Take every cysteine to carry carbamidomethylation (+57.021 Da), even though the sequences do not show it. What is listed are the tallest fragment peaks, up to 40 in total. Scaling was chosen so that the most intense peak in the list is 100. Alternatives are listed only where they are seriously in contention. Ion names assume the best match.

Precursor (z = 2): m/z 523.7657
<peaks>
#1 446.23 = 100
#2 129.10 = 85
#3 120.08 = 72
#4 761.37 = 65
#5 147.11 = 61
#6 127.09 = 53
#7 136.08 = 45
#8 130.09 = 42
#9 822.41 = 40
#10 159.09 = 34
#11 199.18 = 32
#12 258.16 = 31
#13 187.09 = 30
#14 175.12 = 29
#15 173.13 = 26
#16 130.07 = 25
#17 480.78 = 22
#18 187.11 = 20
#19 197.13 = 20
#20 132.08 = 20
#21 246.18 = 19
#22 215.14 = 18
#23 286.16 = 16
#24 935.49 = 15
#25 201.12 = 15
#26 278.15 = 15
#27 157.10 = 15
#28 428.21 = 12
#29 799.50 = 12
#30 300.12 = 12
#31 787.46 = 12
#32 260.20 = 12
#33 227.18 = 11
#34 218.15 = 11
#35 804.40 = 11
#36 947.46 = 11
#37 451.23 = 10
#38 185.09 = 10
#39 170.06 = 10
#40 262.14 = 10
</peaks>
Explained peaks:
* 129.10 = y1-H2O
* 130.09 = y1-NH3
* 147.11 = y1
* 159.09 = W immonium
* 258.16 = a2
* 262.14 = y2
* 286.16 = b2
* 300.12 = int DPS
* 428.21 = y4-H2O
* 446.23 = y4
* 761.37 = y7
* 947.46 = y8
Best match: VWSLDPSDK - firm, 99%
Theoretical neutral mass: 1045.5080 Da | Precursor error: +8.4 ppm | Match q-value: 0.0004 | Precursor neutral mass: 1045.517 Da | Residues the ladder does not order: S3-D5, P6-S7

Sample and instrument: The sample was taken from Arabidopsis thaliana. Recorded for this sample: strain: Col-0; genotype: wild type; material: seedlings (cotyledons); treatment: lincomycin; time: 6 days after sowing; extract: soluble protein fraction. The digesting enzyme was trypsin. Acquisition was done on Q Exactive.